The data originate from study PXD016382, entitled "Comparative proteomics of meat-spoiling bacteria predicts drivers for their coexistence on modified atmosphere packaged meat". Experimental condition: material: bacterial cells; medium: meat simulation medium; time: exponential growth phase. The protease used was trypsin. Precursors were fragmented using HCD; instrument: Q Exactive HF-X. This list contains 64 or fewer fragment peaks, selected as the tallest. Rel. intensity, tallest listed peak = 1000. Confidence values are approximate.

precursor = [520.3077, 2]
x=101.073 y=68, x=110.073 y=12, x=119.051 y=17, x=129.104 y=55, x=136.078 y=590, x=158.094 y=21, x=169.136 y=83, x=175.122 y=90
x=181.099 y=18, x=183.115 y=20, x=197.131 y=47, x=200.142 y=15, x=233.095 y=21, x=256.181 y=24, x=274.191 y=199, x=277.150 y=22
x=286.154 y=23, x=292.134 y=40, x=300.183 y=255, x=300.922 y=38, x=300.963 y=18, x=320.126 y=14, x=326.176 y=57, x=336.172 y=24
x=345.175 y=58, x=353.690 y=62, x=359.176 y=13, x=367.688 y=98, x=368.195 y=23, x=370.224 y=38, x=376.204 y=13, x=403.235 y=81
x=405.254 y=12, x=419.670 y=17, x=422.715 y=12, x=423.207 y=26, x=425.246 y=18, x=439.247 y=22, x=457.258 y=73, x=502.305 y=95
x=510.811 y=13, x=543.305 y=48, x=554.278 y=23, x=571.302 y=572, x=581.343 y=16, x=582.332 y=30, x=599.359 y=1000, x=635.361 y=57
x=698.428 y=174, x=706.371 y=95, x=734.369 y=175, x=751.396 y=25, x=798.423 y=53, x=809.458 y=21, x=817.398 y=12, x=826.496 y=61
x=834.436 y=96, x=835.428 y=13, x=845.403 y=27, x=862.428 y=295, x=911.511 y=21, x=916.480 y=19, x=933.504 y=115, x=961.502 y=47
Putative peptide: KLYPSLYR [almost certain, 99%]
Modified residues: none | Mass error: +14.1 ppm | Intensity explained: 17% | Bonds covered: 5 of 7 | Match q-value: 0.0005 | Precursor neutral mass: 1038.601 Da | Order taken from the database: S5-Y7
Annotation: 136.08 (imm. Y) | 502.31 (b4) | 175.12 (y1) | 635.36 (y5) | 798.42 (y6) | 158.09 (y1-NH3) | 911.51 (y7) | 405.25 (b3)
Another precursor seems to contribute: RVGGSNYQVPVEVR [z=3] - 256.18 (b2) | 274.19 (y2) | 370.22 (b4) | 403.24 (y3) | 457.26 (b5) | 571.30 (b6) | 599.36 (y5) | 698.43 (y6) | 734.37 (b7) | 862.43 (b8) | 961.50 (b9)